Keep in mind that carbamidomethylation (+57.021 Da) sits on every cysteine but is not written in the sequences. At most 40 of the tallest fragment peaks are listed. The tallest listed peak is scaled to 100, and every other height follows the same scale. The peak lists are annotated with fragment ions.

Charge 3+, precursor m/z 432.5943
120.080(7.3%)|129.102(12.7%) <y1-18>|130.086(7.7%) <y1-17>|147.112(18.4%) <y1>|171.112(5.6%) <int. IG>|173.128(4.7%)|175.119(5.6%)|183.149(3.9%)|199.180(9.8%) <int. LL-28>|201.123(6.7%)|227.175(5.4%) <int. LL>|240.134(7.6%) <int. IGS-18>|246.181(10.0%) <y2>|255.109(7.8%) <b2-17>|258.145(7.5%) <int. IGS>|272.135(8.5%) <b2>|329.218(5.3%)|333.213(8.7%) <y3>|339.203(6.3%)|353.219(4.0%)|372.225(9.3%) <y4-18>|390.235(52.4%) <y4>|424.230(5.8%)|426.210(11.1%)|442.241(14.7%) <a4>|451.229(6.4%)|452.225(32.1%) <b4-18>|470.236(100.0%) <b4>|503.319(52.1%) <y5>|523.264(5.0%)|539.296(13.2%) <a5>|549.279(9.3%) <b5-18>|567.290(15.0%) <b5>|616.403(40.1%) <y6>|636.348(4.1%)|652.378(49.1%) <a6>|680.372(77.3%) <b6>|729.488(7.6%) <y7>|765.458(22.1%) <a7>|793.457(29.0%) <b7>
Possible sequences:
1. DRPTPLLIGSVK | 0.99
Modified residues: none | Molecular formula: C58H102N16O17 | Precursor error: +0.1 ppm | Intensity explained: 89% | Order not fixed by the main ion series: D1-R2, P3-T4

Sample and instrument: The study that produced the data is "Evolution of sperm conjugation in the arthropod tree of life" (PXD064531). Sample details: organism: Cuerna striata; material: spermatostyles (pooled from several males); extract: SDS-PAGE gel slice, in-gel tryptic digest; fraction: gel slice 2. Digestion enzyme: trypsin. Spectra were acquired on Orbitrap Fusion Lumos.